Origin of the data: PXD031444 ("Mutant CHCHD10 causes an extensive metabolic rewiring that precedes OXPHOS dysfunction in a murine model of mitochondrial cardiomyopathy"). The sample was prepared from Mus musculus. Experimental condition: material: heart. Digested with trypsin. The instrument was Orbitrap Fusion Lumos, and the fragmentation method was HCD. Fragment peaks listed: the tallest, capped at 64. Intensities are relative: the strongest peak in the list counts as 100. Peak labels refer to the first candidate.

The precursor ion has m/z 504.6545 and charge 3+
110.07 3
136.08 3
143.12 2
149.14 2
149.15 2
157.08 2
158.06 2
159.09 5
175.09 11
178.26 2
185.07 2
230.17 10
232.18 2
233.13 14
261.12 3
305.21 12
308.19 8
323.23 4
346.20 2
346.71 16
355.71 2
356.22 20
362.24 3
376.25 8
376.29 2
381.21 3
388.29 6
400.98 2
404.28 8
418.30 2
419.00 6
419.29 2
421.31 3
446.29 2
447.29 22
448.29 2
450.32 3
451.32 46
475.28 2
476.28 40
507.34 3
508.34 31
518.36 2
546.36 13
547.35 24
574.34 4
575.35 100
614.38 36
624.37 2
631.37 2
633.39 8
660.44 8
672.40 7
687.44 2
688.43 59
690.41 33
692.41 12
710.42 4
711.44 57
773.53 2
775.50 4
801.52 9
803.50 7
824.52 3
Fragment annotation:
  451.32 y1
  614.38 y2
  711.44 y3
  356.22 y3²⁺
  824.52 y4
  362.24 b1
  476.28 b2
  575.35 b3
  688.43 b4
  801.52 b5
  448.29 a2
  547.35 a3
  660.44 a4
  773.53 a5
  233.13 int PY-CO
  261.12 int PY
  136.08 imm Y
  305.21 cleaved tag
Top hit: (tmtpro)-GNVIIPYK(tmtpro)
Confidence: 99%
Alternatives: none close
PTMs: a TMTpro tag on the N-terminus and a TMTpro tag on K8; Measured neutral mass: 1510.942 Da; Residues whose order the peaks leave open: none